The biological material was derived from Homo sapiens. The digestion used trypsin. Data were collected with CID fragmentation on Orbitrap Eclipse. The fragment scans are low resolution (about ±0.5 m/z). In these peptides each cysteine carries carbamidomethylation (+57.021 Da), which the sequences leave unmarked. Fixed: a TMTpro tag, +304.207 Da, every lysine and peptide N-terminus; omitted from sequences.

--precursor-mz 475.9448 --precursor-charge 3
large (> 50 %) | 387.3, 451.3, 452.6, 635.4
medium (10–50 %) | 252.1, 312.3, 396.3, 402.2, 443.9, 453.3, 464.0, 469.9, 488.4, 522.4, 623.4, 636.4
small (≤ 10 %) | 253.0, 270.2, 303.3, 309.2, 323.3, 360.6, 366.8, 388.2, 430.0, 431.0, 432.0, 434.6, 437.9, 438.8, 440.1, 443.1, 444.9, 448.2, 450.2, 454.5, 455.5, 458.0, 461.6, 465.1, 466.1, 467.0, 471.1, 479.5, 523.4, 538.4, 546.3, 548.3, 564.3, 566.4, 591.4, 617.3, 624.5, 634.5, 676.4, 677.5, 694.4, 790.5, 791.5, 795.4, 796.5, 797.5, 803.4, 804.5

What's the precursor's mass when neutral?
The calculation (m/z − 1.00728) × 3 returns 1424.813 Da.

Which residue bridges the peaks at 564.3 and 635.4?
Subtraction gives 71.1, which matches the residue mass of alanine (A) (71.0).

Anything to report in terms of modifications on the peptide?
Modifications to report: none.

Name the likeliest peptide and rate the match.
GDSAPATAK (0.99)

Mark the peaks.
b4 (635.4); y5-18^2 (387.3); y1 (451.3); b7^2 (452.6); y5^2 (396.3); p-18^3 (469.9); b7-18^2 (443.9); y2 (522.4); b8^2 (488.4); b4+i (636.4); b6^2 (402.2); y3^2 (312.3); y3 (623.4); b5^2 (366.8); b6 (803.4); b4-18 (617.3); y2+i (523.4); y4-18 (676.4); y3+i (624.5); y5 (791.5); b3 (564.3); y4 (694.4); y4-18+i (677.5); b6+i (804.5)

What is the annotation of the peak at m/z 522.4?
The peak at m/z 522.4 is assigned to y2, which represents the last 2 residues (AK), charge 1+.

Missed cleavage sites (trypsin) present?
Missed sites: 0.

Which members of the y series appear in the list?
y1, y2, y3, y4 and y5.